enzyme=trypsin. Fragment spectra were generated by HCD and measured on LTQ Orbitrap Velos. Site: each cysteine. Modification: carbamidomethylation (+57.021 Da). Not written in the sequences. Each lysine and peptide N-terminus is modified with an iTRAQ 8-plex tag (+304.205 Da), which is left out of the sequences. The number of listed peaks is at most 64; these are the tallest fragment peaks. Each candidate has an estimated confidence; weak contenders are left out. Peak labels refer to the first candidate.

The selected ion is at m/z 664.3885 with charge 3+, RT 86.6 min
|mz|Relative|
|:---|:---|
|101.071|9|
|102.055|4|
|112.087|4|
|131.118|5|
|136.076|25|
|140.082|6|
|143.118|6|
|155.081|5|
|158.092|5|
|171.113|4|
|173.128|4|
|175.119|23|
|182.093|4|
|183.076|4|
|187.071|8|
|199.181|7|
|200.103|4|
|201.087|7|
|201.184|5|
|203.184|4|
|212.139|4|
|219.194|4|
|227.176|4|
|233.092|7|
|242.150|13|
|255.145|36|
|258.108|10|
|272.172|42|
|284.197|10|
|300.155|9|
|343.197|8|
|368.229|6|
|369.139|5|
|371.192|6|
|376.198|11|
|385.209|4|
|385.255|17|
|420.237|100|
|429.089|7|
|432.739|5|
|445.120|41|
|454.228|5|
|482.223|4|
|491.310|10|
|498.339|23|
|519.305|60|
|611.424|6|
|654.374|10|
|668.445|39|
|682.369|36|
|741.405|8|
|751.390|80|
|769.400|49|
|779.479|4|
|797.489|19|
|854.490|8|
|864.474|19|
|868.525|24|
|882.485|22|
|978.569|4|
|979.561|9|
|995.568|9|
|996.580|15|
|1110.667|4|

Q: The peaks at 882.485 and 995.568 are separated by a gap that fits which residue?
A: The gap comes to 113.083. The residue that fits is leucine or isoleucine (L/I), residue mass 113.084.

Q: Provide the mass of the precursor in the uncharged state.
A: Multiplying (m/z − 1.00728) by 3 gives a neutral mass of 1990.144 Da.

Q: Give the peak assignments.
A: 175.119 -> y1 +R | 272.172 -> y2 +P | 385.255 -> y3 +L | 498.339 -> y4 +L | 611.424 -> y5 +I | 668.445 -> y6 +G | 797.489 -> y7 +E | 868.525 -> y8 +A | 996.580 -> y9 +Q | 420.237 -> b1 +D | 519.305 -> b2 +V | 682.369 -> b3 +Y | 769.400 -> b4 +S | 882.485 -> b5 +I | 995.568 -> b6 +L | 158.092 -> y1-NH3 | 255.145 -> y2-NH3 | 368.229 -> y3-NH3 | 779.479 -> y7-H2O | 978.569 -> y9-H2O | 979.561 -> y9-NH3 | 751.390 -> b4-H2O | 864.474 -> b5-H2O | 491.310 -> a2 | 654.374 -> a3 | 741.405 -> a4 | 854.490 -> a5 | 143.118 -> internal GI-CO | 171.113 -> internal GI | 183.076 -> internal AE-H2O | 187.071 -> internal EG | 199.181 -> internal IL-CO | 200.103 -> internal QA | 201.087 -> internal AE | 227.176 -> internal IL | 242.150 -> internal LQ | 258.108 -> internal AEG | 284.197 -> internal GIL | 300.155 -> internal EGI | 371.192 -> internal AEGI | 101.071 -> Q immonium | 102.055 -> E immonium | 112.087 -> R-NH3 immonium | 136.076 -> Y immonium

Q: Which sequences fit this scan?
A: DVYSILQAEGILLPR
Match probability: 0.99

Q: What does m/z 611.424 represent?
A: Ion: y5. m/z: 611.424. Corresponds to the last 5 residues (ILLPR), charge 1+.